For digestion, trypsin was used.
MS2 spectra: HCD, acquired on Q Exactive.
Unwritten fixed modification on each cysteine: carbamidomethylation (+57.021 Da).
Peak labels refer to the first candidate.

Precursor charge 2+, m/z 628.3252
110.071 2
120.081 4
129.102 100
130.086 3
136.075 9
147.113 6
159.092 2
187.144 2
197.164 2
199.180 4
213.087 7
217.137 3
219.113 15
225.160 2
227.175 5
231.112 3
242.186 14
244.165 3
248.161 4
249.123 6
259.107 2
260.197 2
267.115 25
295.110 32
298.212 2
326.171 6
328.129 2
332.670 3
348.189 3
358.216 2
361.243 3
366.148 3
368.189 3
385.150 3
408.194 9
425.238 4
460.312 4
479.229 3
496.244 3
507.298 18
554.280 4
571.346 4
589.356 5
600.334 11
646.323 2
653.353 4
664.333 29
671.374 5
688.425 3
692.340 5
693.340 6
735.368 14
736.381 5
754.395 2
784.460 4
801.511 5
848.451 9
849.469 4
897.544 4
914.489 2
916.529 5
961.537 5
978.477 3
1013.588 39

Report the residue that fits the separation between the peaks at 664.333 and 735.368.
Gap: 71.035 | Match: alanine (A) | Residue mass: 71.037

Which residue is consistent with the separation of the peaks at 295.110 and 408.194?
The separation is 113.084, consistent with leucine or isoleucine (L/I) at residue mass 113.084.

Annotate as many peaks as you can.
147.113: y1; 248.161: y2; 496.244: y4; 664.333: y6; 332.670: y6^2; 735.368: y7; 368.189: y7^2; 848.451: y8; 961.537: y9; 295.110: b2; 408.194: b3; 129.102: y1-H2O; 130.086: y1-NH3; 600.334: y6-CH4SO; 646.323: y6-H2O; 671.374: y7-CH4SO; 784.460: y8-CH4SO; 897.544: y9-CH4SO; 267.115: a2; 298.212: int ILA; 358.216: int MIL; 136.075: Y immonium

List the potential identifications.
YMILAPATM(+15.99)TK (very high)

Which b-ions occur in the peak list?
b2 and b3.

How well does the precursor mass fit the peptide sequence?
Calc. m/z 628.3249, error +0.5 ppm.